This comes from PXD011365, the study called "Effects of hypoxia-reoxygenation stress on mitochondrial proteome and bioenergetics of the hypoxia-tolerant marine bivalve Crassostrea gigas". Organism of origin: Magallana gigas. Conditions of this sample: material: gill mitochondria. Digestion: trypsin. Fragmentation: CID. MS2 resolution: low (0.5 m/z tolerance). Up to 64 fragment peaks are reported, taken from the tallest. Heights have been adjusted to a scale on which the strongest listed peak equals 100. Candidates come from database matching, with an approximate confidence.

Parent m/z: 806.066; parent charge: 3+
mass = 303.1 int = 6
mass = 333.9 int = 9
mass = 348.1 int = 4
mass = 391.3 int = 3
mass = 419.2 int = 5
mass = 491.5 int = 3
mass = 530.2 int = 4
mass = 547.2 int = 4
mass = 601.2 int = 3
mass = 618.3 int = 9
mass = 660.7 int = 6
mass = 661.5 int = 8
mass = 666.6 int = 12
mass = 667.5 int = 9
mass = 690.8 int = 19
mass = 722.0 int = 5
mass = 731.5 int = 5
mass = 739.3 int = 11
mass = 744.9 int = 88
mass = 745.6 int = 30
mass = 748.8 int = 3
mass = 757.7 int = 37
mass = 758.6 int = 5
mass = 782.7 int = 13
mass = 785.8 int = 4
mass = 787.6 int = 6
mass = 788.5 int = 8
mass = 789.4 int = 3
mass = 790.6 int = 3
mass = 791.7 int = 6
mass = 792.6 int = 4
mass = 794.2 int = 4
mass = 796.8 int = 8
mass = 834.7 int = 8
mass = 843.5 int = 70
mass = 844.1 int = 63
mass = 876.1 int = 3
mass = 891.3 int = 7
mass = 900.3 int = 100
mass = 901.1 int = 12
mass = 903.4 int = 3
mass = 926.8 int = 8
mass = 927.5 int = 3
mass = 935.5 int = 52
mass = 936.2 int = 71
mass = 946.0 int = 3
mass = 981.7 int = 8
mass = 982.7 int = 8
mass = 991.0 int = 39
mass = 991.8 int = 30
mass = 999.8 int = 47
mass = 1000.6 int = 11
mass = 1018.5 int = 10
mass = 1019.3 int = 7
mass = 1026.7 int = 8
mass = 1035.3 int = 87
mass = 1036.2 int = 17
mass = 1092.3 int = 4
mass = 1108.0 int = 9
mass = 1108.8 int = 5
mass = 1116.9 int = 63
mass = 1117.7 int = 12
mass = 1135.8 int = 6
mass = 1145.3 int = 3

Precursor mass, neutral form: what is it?
2415.176 Da, i.e. (m/z − 1.00728) × 3.

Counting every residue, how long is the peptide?
Residues: 22.

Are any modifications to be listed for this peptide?
None.

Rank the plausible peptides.
ALYAQALGDAGKFEEADREFSK (very high, 99%)

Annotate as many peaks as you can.
900.3	y16^2
744.9	y20^3
1035.3	y19^2
843.5	y15^2
1116.9	y20^2
935.5	y17^2
999.8	y18^2
757.7	y13^2 or b21^3
690.8	y19^3
782.7	y21^3 or b15^2
666.6	y5 or y18^3
1018.5	b19^2
1108.0	y20-H2O^2 or y20-NH3^2
618.3	b6
333.9	y5^2
926.8	y17-H2O^2 or y17-NH3^2
788.5	b8
1135.8	b21^2
722.0	y12^2
731.5	b7
419.2	b4
530.2	b5-NH3
348.1	b3
547.2	b5
903.4	b9
789.4	b8+i
601.2	b6-NH3
876.1	b17^2

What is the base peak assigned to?
The peak at m/z 900.3 comes from y16^2, that is, the last 16 residues (LGDAGKFEEADREFSK), charge 2+.

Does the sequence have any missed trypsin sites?
Uncut after K12 and R18; total 2.

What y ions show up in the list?
y5, y12, y15, y16, y17, y18, y19 and y20.

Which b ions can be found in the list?
b3, b4, b5, b6, b7, b8, b9, b17, b19 and b21.